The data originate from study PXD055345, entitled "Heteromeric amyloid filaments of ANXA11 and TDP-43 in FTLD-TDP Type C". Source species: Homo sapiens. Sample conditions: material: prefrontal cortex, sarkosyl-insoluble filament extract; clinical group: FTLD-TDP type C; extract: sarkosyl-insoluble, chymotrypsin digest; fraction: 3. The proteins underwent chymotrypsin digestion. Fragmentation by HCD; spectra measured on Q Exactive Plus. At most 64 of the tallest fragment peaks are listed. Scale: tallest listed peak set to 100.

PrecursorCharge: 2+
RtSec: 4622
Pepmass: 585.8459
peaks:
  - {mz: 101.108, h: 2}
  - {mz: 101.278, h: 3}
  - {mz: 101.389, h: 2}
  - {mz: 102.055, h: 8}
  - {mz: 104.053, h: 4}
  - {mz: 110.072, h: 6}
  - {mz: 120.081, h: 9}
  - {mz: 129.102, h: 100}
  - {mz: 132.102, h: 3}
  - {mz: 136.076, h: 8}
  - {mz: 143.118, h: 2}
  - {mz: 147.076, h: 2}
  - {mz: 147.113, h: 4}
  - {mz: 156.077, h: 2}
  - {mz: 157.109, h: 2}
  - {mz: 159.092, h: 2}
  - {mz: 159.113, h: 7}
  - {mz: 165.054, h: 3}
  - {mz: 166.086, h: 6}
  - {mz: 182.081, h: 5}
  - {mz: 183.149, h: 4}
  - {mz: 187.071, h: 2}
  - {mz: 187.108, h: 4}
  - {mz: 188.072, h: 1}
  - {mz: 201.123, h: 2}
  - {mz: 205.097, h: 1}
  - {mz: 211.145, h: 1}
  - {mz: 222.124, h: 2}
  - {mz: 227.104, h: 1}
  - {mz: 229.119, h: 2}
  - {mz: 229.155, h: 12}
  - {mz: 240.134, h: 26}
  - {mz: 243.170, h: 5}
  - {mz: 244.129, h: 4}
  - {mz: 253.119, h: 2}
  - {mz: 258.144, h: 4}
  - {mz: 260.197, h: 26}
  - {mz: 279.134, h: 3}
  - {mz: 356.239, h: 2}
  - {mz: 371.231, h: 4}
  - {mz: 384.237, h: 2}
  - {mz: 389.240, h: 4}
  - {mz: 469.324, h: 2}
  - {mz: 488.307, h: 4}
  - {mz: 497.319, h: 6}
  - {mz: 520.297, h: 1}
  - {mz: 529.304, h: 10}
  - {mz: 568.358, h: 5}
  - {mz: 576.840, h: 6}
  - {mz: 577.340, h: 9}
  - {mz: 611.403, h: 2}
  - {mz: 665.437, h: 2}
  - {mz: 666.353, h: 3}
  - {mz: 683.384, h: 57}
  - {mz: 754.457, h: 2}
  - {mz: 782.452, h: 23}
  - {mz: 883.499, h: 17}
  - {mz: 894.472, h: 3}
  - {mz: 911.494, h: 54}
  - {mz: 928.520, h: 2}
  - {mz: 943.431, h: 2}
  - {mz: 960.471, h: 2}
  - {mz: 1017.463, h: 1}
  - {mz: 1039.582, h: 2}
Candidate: RNLIADVEKL, confident, 99%
Elemental formula: C51H91N15O16
Mass error: +0.4 ppm
Bond coverage: 7 of 9
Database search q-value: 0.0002
Fragment matches:
- 132.102: y1
- 260.197: y2
- 389.240: y3
- 488.307: y4
- 384.237: b3
- 497.319: b4
- 568.358: b5
- 683.384: b6
- 782.452: b7
- 911.494: b8
- 1039.582: b9
- 520.297: b9++
- 243.170: y2-NH3
- 371.231: y3-H2O
- 666.353: b6-NH3
- 894.472: b8-NH3
- 356.239: a3
- 469.324: a4
- 754.457: a7
- 883.499: a8
- 576.840: parent-H2O++
- 187.071: AD internal
- 201.123: VE-CO internal
- 229.119: VE internal
- 240.134: EK-H2O internal
- 258.144: EK internal
- 101.108: imm(K)
- 102.055: imm(E)